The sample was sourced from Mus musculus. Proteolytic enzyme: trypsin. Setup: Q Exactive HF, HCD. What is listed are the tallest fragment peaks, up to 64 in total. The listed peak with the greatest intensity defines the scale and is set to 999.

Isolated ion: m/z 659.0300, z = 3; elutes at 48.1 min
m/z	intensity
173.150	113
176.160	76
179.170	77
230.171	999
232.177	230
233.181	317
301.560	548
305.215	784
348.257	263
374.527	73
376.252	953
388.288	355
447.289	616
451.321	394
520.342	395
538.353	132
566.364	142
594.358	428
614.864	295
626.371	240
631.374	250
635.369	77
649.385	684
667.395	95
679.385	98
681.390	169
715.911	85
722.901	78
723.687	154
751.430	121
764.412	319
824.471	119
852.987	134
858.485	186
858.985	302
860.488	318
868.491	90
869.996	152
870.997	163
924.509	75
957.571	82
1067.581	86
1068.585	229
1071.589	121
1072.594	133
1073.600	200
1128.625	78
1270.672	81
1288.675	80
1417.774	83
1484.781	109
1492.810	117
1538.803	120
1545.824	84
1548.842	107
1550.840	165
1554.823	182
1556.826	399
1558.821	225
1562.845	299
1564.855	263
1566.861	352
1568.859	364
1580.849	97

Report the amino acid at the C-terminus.
Lysine, K.

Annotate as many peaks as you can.
- intact tag, 305.215
- a1, 348.257
- b1, 376.252
- b2, 447.289
- y1, 451.321
- y2-H3PO4, 520.342
- a3, 566.364
- b3, 594.358
- b6^2, 614.864
- p-H3PO4^3, 626.371
- int(SK(tmtpro)D), 635.369
- y3-H3PO4, 649.385
- b7^2, 679.385
- b4, 681.390
- y7-H3PO4^2, 715.911
- y8-H3PO4^2, 751.430
- y4-H3PO4, 764.412

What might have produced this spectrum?
(tmtpro)-AAFSK(tmtpro)DES(ph)K(tmtpro) 99%

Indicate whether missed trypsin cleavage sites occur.
Cleavage was missed after K5, for a total of 1.

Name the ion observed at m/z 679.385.
What appears at m/z 679.385 is b7^2, namely the first 7 residues (AAFSKDE), charge 2+.

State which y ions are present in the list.
y1.